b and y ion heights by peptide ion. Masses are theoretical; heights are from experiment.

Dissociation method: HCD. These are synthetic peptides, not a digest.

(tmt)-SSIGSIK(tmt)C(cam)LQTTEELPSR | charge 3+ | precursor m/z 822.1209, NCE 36
m=175.119 i=60 [y1+], m=317.202 i=30 [b1+], m=359.204 i=60 [y3+],
m=404.234 i=40 [b2+], m=472.288 i=90 [y4+], m=517.318 i=30 [b3+],
m=566.361 i=50 [b7++], m=574.340 i=20 [b4+], m=601.330 i=40 [y5+],
m=646.376 i=60 [b8++], m=661.372 i=30 [b5+], m=702.918 i=40 [b9++],
m=730.373 i=10 [y6+], m=766.947 i=60 [b10++], m=774.456 i=20 [b6+],
m=817.471 i=30 [b11++], m=831.421 i=20 [y7+], m=845.953 i=30 [y12++],
m=867.995 i=20 [b12++], m=932.516 i=70 [b13++], m=946.011 i=10 [y14++],
m=974.522 i=40 [y15++], m=997.037 i=100 [b14++], m=1031.064 i=20 [y16++],
m=1053.579 i=30 [b15++], m=1060.527 i=30 [y9+], m=1074.580 i=20 [y17++],
m=1145.622 i=40 [b17++], m=1173.611 i=30 [y10+], m=1333.642 i=30 [y11+]

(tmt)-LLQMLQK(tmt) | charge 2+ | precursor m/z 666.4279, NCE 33
m=343.254 i=100 [b1+], m=376.276 i=47 [y1+], m=456.338 i=64 [b2+],
m=504.334 i=43 [y2+], m=584.397 i=51 [b3+], m=617.418 i=41 [y3+],
m=715.437 i=34 [b4+], m=748.459 i=37 [y4+], m=828.521 i=19 [b5+],
m=876.517 i=34 [y5+], m=956.580 i=14 [b6+], m=989.602 i=41 [y6+]

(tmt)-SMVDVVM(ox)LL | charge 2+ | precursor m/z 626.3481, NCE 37
m=132.102 i=2 [y1+], m=245.186 i=13 [y2+], m=317.202 i=3 [b1+],
m=392.221 i=5 [y3+], m=448.243 i=6 [b2+], m=547.311 i=9 [b3+],
m=662.338 i=99 [b4+], m=761.406 i=100 [b5+], m=860.475 i=50 [b6+],
m=1007.510 i=12 [b7+]

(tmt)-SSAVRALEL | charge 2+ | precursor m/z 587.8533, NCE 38
m=132.102 i=11 [y1+], m=261.145 i=9 [y2+], m=317.202 i=22 [b1+],
m=365.724 i=70 [b5++], m=401.243 i=18 [b6++], m=404.234 i=14 [b2+],
m=457.785 i=25 [b7++], m=475.271 i=81 [b3+], m=522.306 i=100 [b8++],
m=574.340 i=45 [b4+], m=601.367 i=6 [y5+], m=700.435 i=9 [y6+],
m=771.472 i=8 [y7+], m=858.504 i=27 [y8+]

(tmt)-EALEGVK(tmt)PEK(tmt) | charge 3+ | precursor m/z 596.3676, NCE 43
m=359.213 i=45 [b1+], m=376.276 i=37 [y1+], m=430.250 i=45 [b2+],
m=480.318 i=12 [y4++], m=505.318 i=7 [y2+], m=529.852 i=2 [y5++],
m=543.334 i=26 [b3+], m=558.363 i=19 [y6++], m=593.366 i=19 [b7++],
m=602.371 i=100 [y3+], m=622.884 i=9 [y7++], m=641.892 i=2 [b8++],
m=672.377 i=27 [b4+], m=679.426 i=5 [y8++], m=706.414 i=6 [b9++],
m=714.945 i=13 [y9++], m=729.398 i=33 [b5+], m=828.466 i=23 [b6+],
m=959.629 i=11 [y4+], m=1115.719 i=4 [y6+], m=1185.724 i=3 [b7+]

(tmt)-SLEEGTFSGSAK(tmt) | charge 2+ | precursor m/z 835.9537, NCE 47
m=317.202 i=100 [b1+], m=376.276 i=27 [y1+], m=430.286 i=31 [b2+],
m=447.313 i=12 [y2+], m=534.345 i=5 [y3+], m=559.329 i=32 [b3+],
m=591.366 i=7 [y4+], m=678.398 i=6 [y5+], m=688.371 i=14 [b4+],
m=745.393 i=11 [b5+], m=825.467 i=3 [y6+], m=846.441 i=5 [b6+],
m=983.536 i=1 [y8+], m=993.509 i=2 [b7+]

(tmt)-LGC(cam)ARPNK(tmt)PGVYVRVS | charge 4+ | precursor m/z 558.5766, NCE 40
m=343.254 i=39 [b1+], m=361.219 i=26 [y3+], m=390.224 i=6 [y7++],
m=400.276 i=41 [b2+], m=460.288 i=4 [y4+], m=482.287 i=2 [y11+++],
m=534.321 i=28 [y12+++], m=558.000 i=6 [y13+++], m=560.306 i=100 [b3+],
m=611.344 i=3 [y14+++], m=617.379 i=7 [y9++], m=623.351 i=6 [y5+],
m=624.362 i=5 [b13+++], m=630.351 i=24 [y15+++], m=631.344 i=84 [b4+],
m=674.401 i=4 [y10++], m=678.403 i=8 [b8++], m=722.420 i=11 [y6+],
m=722.927 i=17 [y11++], m=726.929 i=6 [b9++], m=779.441 i=8 [y7+],
m=800.978 i=17 [y12++], m=836.496 i=6 [y13++], m=876.494 i=21 [y8+],
m=916.512 i=5 [y14++], m=945.022 i=10 [y15++], m=998.540 i=4 [b7+]

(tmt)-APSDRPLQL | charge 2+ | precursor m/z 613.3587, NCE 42
m=132.102 i=6 [y1+], m=260.160 i=11 [y2+], m=301.207 i=100 [b1+],
m=378.714 i=22 [b5++], m=398.260 i=4 [b2+], m=470.297 i=24 [y4+],
m=483.782 i=8 [b7++], m=485.292 i=16 [b3+], m=547.811 i=8 [b8++],
m=600.319 i=54 [b4+], m=626.398 i=46 [y5+], m=828.457 i=5 [y7+],
m=925.510 i=67 [y8+]

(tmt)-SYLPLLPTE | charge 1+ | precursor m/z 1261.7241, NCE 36
m=249.108 i=3 [y2+], m=317.202 i=31 [b1+], m=346.161 i=13 [y3+],
m=459.245 i=2 [y4+], m=480.266 i=85 [b2+], m=593.350 i=100 [b3+],
m=690.402 i=22 [b4+], m=803.486 i=47 [b5+], m=916.570 i=8 [b6+]